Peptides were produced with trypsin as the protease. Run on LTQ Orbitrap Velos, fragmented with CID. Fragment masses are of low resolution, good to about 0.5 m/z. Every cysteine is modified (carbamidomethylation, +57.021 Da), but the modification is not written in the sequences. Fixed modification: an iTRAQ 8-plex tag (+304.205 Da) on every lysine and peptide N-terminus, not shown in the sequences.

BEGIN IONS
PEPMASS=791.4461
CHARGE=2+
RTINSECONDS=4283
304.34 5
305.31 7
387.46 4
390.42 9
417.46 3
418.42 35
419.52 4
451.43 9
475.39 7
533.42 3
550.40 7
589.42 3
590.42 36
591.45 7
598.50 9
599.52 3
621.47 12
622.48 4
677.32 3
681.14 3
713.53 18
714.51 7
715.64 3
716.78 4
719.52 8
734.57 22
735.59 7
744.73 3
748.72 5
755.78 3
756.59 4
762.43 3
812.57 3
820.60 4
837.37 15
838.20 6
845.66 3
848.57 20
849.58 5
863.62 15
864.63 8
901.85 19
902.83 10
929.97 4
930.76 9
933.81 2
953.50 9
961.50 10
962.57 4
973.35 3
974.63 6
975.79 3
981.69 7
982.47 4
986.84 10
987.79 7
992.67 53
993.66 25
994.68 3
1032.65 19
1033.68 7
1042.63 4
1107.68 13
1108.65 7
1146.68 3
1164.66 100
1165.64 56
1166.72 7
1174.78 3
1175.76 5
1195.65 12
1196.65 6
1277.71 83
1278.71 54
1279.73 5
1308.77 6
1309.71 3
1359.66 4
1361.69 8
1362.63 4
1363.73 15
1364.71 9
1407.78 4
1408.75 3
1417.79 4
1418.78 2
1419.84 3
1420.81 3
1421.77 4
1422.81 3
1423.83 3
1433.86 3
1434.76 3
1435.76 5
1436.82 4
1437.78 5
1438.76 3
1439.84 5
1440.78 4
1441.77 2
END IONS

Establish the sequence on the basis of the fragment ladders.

The precursor, m/z 791.4461 with charge state 2+, has neutral mass 1580.878 Da.

For the y series, read from the C-terminus and start from water plus a proton (19.018):
y ion 387.46: +368.44 = an unassigned stretch
y ion 550.40: +162.94 = Y
y ion 621.47: +71.07 = A
y ion 734.57: +113.10 = L/I
y ion 863.62: +129.05 = E
y ion 992.67: +129.05 = E
y ion 1107.68: +115.01 = D
y ion 1164.66: +56.98 = G
From the final y ion to the full peptide (MH+): 417.22 = L/I with the terminal +304.21

b ladder, read from the N-terminal end, beginning with a proton (1.007):
b1 418.42: +417.41 = L/I with the terminal +304.21
b2 475.39: +56.97 = G
b3 590.42: +115.03 = D
b4 719.52: +129.10 = E
b5 848.57: +129.05 = E
b6 961.50: +112.93 = L/I
b7 1032.65: +71.15 = A
b8 1195.65: +163.00 = Y
b9 1308.77: +113.12 = L/I
b10 1407.78: +99.01 = V
Remainder from the last b ion to MH+ minus water: 156.09 = R

matched_peptide = IGDEEIAYLVR; calculated_mass = 1580.872 Da. The ladders do not distinguish L from I.

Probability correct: 90%
Peaks accounted for: y3+ = 387.46, y4+ = 550.40, y5+ = 621.47, y6+ = 734.57, y7+ = 863.62, y8+ = 992.67, y9+ = 1107.68, y10+ = 1164.66, b1+ = 418.42, b2+ = 475.39, b3+ = 590.42, b4+ = 719.52, b5+ = 848.57, b6+ = 961.50, b7+ = 1032.65, b8+ = 1195.65, b9+ = 1308.77, b10+ = 1407.78, y4-NH3+ = 533.42, y7-H2O+ = 845.66, y8-H2O+ = 974.63, y10-H2O+ = 1146.68, a1+ = 390.42, b1+ 13C = 419.52, b3+ 13C = 591.45, y5+ 13C = 622.48, y6+ 13C = 735.59, b5+ 13C = 849.58, y7+ 13C = 864.63, b6+ 13C = 962.57, y8-H2O+ 13C = 975.79, y8+ 13C = 993.66, b7+ 13C = 1033.68, y9+ 13C = 1108.65, y10+ 13C = 1165.64, b8+ 13C = 1196.65, b9+ 13C = 1309.71, b10+ 13C = 1408.75